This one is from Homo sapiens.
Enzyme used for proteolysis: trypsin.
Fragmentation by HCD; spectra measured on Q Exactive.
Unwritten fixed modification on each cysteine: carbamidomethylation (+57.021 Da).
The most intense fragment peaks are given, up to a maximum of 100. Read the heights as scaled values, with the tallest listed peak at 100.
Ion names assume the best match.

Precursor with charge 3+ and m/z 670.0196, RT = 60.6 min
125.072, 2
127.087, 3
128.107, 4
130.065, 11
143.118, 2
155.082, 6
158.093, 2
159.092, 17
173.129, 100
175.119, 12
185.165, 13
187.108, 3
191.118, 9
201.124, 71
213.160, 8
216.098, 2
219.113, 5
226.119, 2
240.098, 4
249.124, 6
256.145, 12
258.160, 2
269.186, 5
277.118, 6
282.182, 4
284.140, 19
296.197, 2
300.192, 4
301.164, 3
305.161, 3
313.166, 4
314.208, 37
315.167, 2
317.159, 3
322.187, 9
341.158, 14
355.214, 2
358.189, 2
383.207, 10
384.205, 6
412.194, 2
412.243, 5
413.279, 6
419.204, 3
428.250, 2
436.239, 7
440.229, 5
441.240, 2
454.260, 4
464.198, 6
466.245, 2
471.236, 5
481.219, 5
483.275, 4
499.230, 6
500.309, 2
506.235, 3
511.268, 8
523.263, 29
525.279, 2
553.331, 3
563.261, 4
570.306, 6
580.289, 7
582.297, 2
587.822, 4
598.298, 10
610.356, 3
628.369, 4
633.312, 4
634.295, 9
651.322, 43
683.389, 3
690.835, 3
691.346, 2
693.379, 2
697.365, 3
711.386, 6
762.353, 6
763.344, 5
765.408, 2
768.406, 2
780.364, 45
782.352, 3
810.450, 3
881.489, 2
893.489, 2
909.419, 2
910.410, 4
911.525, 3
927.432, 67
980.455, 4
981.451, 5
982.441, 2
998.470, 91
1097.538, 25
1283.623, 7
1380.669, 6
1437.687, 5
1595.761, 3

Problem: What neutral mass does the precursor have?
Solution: 2007.037 Da = 3 × (m/z − 1.00728).

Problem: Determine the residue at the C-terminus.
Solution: The residue is arginine (R).

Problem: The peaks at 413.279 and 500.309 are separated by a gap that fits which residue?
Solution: Difference 87.030, in line with serine (S) (residue mass 87.032).

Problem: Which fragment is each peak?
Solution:
127.087	int. GP-CO
155.082	int. GP
158.093	y1-NH3
159.092	imm. W
173.129	a2
175.119	y1
185.165	int. IV-CO
187.108	int. VS
191.118	int. AF-CO
201.124	b2
213.160	int. IV
216.098	int. QS
219.113	int. AF
226.119	int. AGP
249.124	int. FE-CO
256.145	int. PW-CO
277.118	int. FE
282.182	int. IVS-H2O
284.140	int. PW
296.197	b3-H2O
300.192	int. IVS
305.161	y2-NH3
314.208	b3
315.167	int. VSAG
317.159	y5-H2O++
322.187	y2
383.207	int. PWV
413.279	b4
419.204	y3-NH3
440.229	int. GPWV
500.309	b5
506.235	y4-NH3
523.263	y4
553.331	b6-H2O
610.356	b7-H2O
628.369	b7
633.312	y5-H2O
634.295	y5-NH3
651.322	y5
690.835	y11++
762.353	y6-H2O
763.344	y6-NH3
780.364	y6
893.489	b9-H2O
909.419	y7-H2O
910.410	y7-NH3
927.432	y7
980.455	y8-H2O
981.451	y8-NH3
998.470	y8
1097.538	y9
1283.623	y10
1380.669	y11
1437.687	y12
1595.761	y14

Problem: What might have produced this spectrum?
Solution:
- SIIVSAGPWVAFEQSNFR [almost certain, 99%]

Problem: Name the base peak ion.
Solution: m/z 173.129 = a2; the first 2 residues (SI), charge 1+, minus CO.

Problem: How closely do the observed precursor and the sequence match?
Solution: Taking 670.0144 as the calculated m/z, the error equals +7.7 ppm.

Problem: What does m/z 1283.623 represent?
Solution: What appears at m/z 1283.623 is y10, namely the last 10 residues (WVAFEQSNFR), charge 1+.